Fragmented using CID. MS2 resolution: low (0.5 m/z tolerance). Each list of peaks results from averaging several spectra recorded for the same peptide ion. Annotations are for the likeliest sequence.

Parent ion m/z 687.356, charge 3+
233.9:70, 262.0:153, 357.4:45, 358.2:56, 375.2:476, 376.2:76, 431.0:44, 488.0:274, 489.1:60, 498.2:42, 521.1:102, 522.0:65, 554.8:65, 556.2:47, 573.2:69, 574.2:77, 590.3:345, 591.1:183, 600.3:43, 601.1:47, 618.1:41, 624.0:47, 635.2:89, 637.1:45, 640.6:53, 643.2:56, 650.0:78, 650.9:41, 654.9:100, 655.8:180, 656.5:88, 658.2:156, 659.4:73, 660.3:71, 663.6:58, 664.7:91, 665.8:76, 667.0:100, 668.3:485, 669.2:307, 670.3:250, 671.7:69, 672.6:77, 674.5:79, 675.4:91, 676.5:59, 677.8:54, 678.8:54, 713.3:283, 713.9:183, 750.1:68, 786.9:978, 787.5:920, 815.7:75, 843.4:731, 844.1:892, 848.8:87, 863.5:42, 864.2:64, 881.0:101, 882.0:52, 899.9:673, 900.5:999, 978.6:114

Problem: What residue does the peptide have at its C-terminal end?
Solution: K, lysine.

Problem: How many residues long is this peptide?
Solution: The peptide has 18 residues.

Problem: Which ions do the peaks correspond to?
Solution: 844.1 -> y8, 590.3 -> y11²⁺ +PTH, 655.8 -> y12²⁺ +M, 713.3 -> y13²⁺ +D, 786.9 -> y14²⁺ +F, 843.4 -> y15²⁺ +L, 899.9 -> y16²⁺ +L, 262.0 -> b2 +NF, 375.2 -> b3 +L, 488.0 -> b4 +L, 635.2 -> b5 +F, 750.1 -> b6 +D, 881.0 -> b7 +M, 713.9 -> b12²⁺, 864.2 -> b7-NH3, 233.9 -> a2, 848.8 -> b15-NH3²⁺ or b15-H2O²⁺, 376.2 -> b3 iso1, 489.1 -> b4 iso1, 882.0 -> b7 iso1

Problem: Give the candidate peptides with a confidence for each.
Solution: NFLLFDMPTHPIADTSIK
Probability correct: 0.99